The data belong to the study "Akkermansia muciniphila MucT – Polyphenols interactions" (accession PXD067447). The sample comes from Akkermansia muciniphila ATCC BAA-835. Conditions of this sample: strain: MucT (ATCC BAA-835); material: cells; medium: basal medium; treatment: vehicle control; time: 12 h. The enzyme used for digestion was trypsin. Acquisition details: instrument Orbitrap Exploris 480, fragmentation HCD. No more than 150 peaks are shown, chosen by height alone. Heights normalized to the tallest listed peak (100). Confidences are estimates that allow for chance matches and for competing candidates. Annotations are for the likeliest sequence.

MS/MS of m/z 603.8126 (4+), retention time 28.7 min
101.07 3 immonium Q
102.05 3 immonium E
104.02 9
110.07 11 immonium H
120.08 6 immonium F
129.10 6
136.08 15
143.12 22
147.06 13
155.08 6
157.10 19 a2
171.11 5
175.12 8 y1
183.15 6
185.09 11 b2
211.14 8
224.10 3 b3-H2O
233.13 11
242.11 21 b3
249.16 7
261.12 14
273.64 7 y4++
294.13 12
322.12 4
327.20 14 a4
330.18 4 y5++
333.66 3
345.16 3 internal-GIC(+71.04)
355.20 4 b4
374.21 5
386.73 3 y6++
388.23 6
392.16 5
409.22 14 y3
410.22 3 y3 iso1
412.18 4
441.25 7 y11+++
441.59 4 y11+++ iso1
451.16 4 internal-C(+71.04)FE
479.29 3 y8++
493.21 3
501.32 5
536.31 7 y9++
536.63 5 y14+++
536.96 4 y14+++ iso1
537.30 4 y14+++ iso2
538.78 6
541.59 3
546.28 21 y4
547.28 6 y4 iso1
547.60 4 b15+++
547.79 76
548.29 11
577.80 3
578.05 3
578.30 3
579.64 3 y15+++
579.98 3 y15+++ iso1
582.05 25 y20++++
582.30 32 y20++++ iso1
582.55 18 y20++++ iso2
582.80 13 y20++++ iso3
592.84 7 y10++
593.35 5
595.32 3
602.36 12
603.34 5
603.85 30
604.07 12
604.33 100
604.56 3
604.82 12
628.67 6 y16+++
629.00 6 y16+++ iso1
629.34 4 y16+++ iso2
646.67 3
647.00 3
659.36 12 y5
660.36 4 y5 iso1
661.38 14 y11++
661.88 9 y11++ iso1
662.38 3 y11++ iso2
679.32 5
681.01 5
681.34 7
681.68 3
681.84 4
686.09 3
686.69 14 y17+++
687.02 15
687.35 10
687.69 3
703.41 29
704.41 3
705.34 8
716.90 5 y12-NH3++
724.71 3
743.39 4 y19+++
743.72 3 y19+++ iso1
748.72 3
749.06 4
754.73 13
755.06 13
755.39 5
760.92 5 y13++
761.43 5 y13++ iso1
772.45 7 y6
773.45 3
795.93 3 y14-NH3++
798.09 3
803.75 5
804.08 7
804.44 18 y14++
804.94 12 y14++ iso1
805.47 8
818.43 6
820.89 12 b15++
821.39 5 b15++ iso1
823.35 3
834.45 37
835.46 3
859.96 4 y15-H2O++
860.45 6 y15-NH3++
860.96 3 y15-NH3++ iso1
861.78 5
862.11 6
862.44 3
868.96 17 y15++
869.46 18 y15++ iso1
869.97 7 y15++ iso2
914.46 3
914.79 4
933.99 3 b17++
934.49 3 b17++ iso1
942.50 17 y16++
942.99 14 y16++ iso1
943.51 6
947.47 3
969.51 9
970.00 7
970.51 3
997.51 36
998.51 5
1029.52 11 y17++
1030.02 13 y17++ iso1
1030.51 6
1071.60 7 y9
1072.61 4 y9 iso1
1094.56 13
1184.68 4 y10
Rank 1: SPGIC(+71.04)FESAQHLNGKLLHSFR, fairly high, 90%
Modified residues: propionamide on C5
Formula: C107H166N32O30S
Calculated mass: 2411.2168 Da
Explained intensity: 43%
Cleavages seen: 17 of 20
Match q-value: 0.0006
Species: Akkermansia muciniphila
Neutral mass: 2411.221 Da
Order taken from the database: A9-Q10, G14-K15, S19-F20